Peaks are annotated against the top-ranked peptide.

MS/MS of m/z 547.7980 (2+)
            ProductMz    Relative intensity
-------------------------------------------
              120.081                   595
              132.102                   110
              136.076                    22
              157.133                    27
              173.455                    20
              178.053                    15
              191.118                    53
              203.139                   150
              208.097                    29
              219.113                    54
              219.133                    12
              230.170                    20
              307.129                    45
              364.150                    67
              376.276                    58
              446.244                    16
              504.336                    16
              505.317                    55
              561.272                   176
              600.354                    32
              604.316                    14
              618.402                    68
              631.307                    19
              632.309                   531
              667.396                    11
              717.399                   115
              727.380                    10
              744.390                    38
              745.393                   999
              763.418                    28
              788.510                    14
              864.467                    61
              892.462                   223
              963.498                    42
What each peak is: 132.102 = y1 | 203.139 = y2 | 446.244 = b2 | 561.272 = b3 | 632.309 = b4 | 745.393 = b5 | 892.462 = b6 | 963.498 = b7 | 727.380 = b5-H2O | 604.316 = a4 | 717.399 = a5 | 864.467 = a6 | 191.118 = internal FA-CO | 219.113 = internal FA | 120.081 = Imm-F | 230.170 = cleaved tag
Best candidate: (tmt)-SEDALFAL (very high)
Modifications: a TMT 6/10/11-plex tag on the N-terminus; Chemical formula: C47[13C]4H80N9[15N]O16; Calculated monoisotopic mass: 1093.5858 Da; Precursor mass error: -4.0 ppm; Matched intensity: 85%; Backbone bonds with an ion: 6 of 7; Protein: TOM1-like protein 2 (TOM1L2, Q6ZVM7); Stretches of unproven order: S1-E2

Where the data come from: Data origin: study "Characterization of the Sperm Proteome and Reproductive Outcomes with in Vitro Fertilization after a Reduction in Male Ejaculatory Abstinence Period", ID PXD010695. The sample was prepared from Homo sapiens. Sample details: material: sperm from semen; clinical group: normal. The protease here was trypsin. Precursors were fragmented using HCD; instrument: Orbitrap Fusion.